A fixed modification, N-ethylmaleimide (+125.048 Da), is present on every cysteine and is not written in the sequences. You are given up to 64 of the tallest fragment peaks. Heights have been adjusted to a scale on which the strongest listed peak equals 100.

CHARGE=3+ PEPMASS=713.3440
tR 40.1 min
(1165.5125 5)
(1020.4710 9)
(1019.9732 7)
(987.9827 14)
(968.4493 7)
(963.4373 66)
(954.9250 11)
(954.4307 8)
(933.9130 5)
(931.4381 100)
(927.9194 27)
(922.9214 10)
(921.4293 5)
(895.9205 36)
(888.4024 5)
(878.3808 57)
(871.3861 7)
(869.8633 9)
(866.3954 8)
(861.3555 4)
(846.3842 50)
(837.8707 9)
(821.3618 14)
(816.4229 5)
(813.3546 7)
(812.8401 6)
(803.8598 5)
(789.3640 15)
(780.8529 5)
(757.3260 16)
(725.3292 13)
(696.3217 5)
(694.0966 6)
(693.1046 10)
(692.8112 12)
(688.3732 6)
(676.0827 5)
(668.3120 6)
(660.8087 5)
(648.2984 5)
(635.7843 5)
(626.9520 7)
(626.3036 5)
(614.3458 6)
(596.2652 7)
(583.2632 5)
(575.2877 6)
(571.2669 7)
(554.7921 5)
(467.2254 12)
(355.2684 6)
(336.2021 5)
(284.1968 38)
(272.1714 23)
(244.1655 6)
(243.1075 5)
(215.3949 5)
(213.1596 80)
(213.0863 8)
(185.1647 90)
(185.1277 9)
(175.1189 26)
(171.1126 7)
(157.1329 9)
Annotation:
  157.1329 internal LA-28
  171.1126 internal AV
  175.1189 y1
  185.1277 internal LA
  185.1647 a2
  213.1596 b2
  243.1075 internal NQ
  284.1968 b3
  467.2254 y3
  571.2669 y8^2
  596.2652 y4
  635.7843 y9^2
  660.8087 y10-64^2
  692.8112 y10^2
  725.3292 y11-64^2
  757.3260 y11^2
  789.3640 y12-64^2
  812.8401 y12-17^2
  821.3618 y12^2
  846.3842 y13-64^2
  869.8633 y13-17^2
  878.3808 y13^2
  895.9205 y14-64^2
  921.4293 y7-64
  927.9194 y14^2
  931.4381 y15-64^2
  954.4307 y15-18^2
  954.9250 y15-17^2
  963.4373 y15^2
  987.9827 y16-64^2
  1019.9732 y16^2
  1020.4710 y16^2 isotope
Top candidate: VLAVNQENERLM[Oxidation]EEYER (99%)
Chemical formula: C89H144N26O33S
Matched intensity: 78%
Backbone bonds with an ion: 12 of 16
Protein match: Actinin alpha 2 (Actn2, A0A8I6ARF4)
Protein positions: 346-362
Organism: Rattus norvegicus
Measured neutral mass: 2137.010 Da
Residues whose order the peaks leave open: R10-E13, Y15-E16

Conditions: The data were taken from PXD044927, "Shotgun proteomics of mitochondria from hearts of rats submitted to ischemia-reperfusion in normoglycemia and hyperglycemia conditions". Sample origin: Rattus norvegicus. Peptides were produced with trypsin as the protease. Which instrument? Q Exactive HF.